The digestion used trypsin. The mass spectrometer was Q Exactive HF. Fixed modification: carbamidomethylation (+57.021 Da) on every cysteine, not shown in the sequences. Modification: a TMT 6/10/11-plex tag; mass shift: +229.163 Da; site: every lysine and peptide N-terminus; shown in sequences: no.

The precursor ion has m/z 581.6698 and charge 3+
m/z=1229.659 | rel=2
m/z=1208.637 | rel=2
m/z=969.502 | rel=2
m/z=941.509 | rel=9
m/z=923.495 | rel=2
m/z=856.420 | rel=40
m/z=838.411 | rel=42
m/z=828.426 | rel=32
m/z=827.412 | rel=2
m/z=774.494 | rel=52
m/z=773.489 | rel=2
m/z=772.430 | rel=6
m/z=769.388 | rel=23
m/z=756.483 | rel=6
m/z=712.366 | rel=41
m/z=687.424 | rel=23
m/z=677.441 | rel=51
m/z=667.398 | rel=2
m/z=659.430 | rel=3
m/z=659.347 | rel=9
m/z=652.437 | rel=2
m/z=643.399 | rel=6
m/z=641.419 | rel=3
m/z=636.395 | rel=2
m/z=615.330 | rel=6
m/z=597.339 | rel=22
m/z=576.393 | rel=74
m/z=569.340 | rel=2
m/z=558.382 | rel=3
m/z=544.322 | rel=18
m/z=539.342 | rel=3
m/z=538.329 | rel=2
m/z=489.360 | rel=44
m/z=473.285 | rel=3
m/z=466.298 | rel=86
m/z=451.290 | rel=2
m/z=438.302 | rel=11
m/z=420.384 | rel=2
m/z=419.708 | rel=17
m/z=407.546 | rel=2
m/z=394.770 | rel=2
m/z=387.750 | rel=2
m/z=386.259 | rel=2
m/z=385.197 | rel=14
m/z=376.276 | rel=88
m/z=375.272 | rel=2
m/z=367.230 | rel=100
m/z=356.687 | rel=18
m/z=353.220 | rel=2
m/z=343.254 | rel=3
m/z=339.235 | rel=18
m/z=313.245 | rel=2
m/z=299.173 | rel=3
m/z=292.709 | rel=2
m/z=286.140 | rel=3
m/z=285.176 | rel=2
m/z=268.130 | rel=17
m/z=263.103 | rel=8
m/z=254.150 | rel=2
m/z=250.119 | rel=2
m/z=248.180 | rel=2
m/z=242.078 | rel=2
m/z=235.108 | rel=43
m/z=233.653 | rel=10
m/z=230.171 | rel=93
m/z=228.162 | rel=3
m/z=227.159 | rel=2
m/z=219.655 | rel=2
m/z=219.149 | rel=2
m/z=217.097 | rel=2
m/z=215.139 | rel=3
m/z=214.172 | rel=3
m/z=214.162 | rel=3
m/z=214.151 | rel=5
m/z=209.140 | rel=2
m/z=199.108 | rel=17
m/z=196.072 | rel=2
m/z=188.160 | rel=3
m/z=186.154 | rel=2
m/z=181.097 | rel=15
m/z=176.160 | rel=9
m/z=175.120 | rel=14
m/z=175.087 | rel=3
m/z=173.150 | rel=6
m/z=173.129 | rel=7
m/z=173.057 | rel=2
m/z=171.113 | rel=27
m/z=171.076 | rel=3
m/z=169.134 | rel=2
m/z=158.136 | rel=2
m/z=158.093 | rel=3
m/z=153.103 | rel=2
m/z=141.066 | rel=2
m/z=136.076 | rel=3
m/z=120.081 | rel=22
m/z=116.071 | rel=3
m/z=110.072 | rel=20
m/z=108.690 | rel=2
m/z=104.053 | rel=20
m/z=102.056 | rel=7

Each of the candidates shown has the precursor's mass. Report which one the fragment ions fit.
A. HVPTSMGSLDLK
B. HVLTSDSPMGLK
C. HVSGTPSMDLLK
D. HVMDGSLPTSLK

Answer D: HVMDGSLPTSLK.

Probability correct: 0.99
Interpreted peaks:
104.053: imm(M)
110.072: imm(H)
171.113: internal-PT-CO
173.057: internal-DG
181.097: internal-PT-H2O
199.108: internal-PT
230.171: intact tag
233.653: b2^2+
268.130: internal-PTS-H2O
286.140: internal-PTS
299.173: b3^2+
339.235: a1
356.687: b4^2+
367.230: b1
376.276: y1
385.197: b5^2+
387.750: y5^2+
419.708: b6-H2O^2+
438.302: a2
466.298: b2
489.360: y2
558.382: y3-H2O
569.340: a3
576.393: y3
597.339: b3
659.430: y4-H2O
677.441: y4
712.366: b4
756.483: y5-H2O
769.388: b5
774.494: y5
828.426: a6
838.411: b6-H2O
856.420: b6
941.509: a7
969.502: b7